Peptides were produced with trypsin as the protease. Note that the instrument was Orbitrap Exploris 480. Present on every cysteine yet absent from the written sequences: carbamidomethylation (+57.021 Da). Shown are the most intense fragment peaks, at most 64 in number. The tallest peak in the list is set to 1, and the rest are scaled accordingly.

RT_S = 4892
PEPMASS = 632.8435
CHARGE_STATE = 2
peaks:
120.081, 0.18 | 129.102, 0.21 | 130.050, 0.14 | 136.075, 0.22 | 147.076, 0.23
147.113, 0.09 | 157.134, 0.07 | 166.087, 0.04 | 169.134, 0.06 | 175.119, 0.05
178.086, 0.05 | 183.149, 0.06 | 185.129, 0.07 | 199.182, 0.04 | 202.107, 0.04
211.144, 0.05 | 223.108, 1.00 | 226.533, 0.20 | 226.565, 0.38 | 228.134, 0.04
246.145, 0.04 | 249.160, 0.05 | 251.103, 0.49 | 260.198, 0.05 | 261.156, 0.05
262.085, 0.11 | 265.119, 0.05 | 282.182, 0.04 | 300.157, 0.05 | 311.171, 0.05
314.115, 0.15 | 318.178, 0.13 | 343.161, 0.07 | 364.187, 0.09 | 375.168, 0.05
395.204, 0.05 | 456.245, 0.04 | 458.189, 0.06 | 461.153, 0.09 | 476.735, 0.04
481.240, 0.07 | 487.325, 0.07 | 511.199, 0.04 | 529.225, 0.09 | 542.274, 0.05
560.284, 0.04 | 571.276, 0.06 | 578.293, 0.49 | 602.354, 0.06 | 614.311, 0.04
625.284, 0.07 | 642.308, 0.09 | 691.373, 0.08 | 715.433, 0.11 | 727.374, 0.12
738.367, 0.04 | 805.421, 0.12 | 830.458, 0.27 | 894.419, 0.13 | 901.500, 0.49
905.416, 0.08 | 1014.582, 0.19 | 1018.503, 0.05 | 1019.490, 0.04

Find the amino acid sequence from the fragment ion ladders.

Neutral mass 1263.672 Da (precursor m/z 632.8435, 2+).

Reading the y ions from the C-terminus, with water plus a proton (19.018) as the start:
y1 147.113: +128.095 = K
y2 260.198: +113.085 = L/I
y4 487.325: +227.127 = a mass that would fit A + R, or L/I + N, or Q + V
y5 602.354: +115.029 = D
y6 715.433: +113.079 = L/I
y7 830.458: +115.025 = D
y8 901.500: +71.042 = A
y9 1014.582: +113.082 = L/I
Whole peptide (MH+) minus the last y ion: 250.10 = a mass that would fit S + Y

b ions in order from the N-terminus, measured from a proton (1.007):
b2 251.103: +250.096 = a mass that would fit S + Y
b3 364.187: +113.084 = L/I

That gives [250.096 Da]LADLD[227.127 Da]LK; these steps do not settle the rest. Each L may be isoleucine.

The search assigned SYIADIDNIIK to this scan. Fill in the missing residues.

250.096: SY, 250.095 by calculation
227.127: NI, 227.127 by calculation
Its calculated mass is 1263.671 Da, and the precursor gives 1263.672.

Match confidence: near certain, 99%
What each peak is: {"147.113": "y1", "260.198": "y2", "487.325": "y4", "602.354": "y5", "715.433": "y6", "830.458": "y7", "901.500": "y8", "1014.582": "y9", "251.103": "b2", "364.187": "b3", "129.102": "y1-H2O", "223.108": "a2", "300.157": "int IAD", "343.161": "int IDN", "456.245": "int IDNI", "458.189": "int DIDN", "136.075": "imm. Y"}